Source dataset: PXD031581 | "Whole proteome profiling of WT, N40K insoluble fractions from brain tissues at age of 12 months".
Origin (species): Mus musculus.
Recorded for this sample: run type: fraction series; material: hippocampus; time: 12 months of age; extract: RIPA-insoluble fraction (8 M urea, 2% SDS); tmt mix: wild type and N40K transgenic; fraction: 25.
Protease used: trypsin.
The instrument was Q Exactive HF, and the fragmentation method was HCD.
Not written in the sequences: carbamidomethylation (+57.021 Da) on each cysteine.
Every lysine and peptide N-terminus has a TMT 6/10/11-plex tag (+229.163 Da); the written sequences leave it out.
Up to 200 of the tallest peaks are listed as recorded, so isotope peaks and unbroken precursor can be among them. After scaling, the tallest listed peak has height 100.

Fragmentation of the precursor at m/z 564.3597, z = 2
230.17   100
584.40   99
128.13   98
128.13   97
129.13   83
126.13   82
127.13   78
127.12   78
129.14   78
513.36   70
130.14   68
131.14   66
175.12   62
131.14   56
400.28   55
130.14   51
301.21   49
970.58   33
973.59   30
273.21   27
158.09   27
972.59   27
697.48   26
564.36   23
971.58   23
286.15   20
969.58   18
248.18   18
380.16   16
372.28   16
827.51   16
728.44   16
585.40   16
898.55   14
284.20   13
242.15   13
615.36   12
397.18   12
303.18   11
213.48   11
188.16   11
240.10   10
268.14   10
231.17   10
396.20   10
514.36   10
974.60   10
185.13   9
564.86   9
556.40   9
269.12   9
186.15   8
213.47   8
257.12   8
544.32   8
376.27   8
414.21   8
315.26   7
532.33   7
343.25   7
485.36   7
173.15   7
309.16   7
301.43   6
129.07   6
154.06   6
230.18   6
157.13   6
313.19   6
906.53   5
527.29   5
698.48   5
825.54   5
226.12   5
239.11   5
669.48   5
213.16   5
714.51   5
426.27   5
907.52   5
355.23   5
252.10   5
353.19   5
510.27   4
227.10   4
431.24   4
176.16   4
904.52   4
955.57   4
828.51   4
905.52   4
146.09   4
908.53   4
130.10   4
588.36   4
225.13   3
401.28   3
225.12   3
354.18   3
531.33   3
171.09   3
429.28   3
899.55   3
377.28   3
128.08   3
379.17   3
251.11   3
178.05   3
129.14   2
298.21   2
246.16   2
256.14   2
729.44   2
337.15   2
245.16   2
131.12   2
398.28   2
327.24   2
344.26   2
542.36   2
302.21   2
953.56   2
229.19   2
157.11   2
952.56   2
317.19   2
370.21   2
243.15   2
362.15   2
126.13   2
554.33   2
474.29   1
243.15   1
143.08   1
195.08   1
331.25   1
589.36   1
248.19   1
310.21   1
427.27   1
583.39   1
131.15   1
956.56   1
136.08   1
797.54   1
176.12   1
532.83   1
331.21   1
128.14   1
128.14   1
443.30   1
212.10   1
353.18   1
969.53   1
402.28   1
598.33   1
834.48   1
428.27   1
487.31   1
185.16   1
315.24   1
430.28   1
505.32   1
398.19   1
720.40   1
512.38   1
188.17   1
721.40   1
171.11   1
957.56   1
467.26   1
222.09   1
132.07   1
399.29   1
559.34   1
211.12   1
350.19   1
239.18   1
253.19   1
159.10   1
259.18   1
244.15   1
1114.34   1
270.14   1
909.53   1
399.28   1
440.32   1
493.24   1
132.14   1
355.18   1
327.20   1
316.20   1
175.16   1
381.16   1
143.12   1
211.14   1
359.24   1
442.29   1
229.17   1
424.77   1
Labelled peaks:
| m/z | ion |
|---|---|
| 175.12 | y1 |
| 303.18 | y2 |
| 431.24 | y3 |
| 544.32 | y4 |
| 615.36 | y5 |
| 728.44 | y6 |
| 827.51 | y7 |
| 301.21 | b1 |
| 400.28 | b2 |
| 513.36 | b3 |
| 584.40 | b4 |
| 697.48 | b5 |
| 825.54 | b6 |
| 157.11 | y1-H2O |
| 158.09 | y1-NH3 |
| 286.15 | y2-NH3 |
| 414.21 | y3-NH3 |
| 527.29 | y4-NH3 |
| 598.33 | y5-NH3 |
| 273.21 | a1 |
| 372.28 | a2 |
| 485.36 | a3 |
| 556.40 | a4 |
| 669.48 | a5 |
| 797.54 | a6 |
| 564.36 | prec^2 |
| 157.13 | internal-LA-CO |
| 185.13 | internal-LA |
| 185.16 | internal-VL-CO |
| 213.16 | internal-VL |
| 242.15 | internal-LQ |
| 257.12 | internal-QQ |
| 284.20 | internal-VLA |
| 298.21 | internal-LAL |
| 313.19 | internal-ALQ |
| 370.21 | internal-LQQ |
| 426.27 | internal-LALQ |
| 230.17 | intact tag |
| 126.13 | reporter ion |
| 126.13 | reporter ion |
| 127.12 | reporter ion |
| 127.13 | reporter ion |
| 128.13 | reporter ion |
| 128.13 | reporter ion |
| 128.14 | reporter ion |
| 128.14 | reporter ion |
| 129.13 | reporter ion |
| 129.14 | reporter ion |
| 129.14 | reporter ion |
| 130.14 | reporter ion |
| 130.14 | reporter ion |
| 131.14 | reporter ion |
| 131.14 | reporter ion |
| 131.15 | reporter ion |
| 159.10 | y1-NH3 iso1 |
| 176.12 | y1 iso1 |
| 231.17 | intact tag iso1 |
| 243.15 | internal-LQ iso1 |
| 302.21 | b1 iso1 |
| 401.28 | b2 iso1 |
| 402.28 | b2 iso2 |
| 427.27 | internal-LALQ iso1 |
| 514.36 | b3 iso1 |
| 564.86 | prec^2 iso1 |
| 585.40 | b4 iso1 |
| 698.48 | b5 iso1 |
| 729.44 | y6 iso1 |
| 828.51 | y7 iso1 |
ID: AVLALQQR
Reliability: 99%
Mods: only the fixed ones
Theoretical neutral mass: 1126.7025 Da
Mass error: +2.1 ppm
Matched intensity: 75%
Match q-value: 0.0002
Protein: Centrosome-associated protein CEP250 (Cep250, Q60952)
Species: Mus musculus
Neutral mass: 1126.705 Da
Stretches of unproven order: none